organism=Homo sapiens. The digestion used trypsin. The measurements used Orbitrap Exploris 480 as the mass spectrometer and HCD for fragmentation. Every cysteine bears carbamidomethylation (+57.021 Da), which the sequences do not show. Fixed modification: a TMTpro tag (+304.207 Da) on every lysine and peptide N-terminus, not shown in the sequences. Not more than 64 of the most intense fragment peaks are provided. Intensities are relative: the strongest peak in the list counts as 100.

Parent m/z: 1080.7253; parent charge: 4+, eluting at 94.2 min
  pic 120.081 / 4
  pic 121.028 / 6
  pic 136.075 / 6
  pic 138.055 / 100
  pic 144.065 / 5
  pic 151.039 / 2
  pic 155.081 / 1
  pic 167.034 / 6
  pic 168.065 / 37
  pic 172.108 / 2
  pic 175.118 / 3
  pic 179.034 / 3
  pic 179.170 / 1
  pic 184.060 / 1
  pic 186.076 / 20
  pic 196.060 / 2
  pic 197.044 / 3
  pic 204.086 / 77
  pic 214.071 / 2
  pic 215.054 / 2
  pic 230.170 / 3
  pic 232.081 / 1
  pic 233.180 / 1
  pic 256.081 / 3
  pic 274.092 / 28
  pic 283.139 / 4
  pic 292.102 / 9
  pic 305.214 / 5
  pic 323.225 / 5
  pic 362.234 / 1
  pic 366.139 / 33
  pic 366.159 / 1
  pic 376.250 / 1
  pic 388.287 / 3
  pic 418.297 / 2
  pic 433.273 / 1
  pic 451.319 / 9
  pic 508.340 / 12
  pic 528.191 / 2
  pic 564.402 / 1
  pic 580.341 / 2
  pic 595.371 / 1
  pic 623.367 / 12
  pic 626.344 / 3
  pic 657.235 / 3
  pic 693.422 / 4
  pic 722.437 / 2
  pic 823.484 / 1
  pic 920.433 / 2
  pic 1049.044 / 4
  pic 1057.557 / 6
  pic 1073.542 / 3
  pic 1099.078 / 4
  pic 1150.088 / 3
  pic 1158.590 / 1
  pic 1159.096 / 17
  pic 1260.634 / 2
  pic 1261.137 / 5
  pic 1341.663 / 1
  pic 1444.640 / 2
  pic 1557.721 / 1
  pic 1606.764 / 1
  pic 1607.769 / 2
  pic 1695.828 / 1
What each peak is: no ion series assigned
Candidate peptides: none found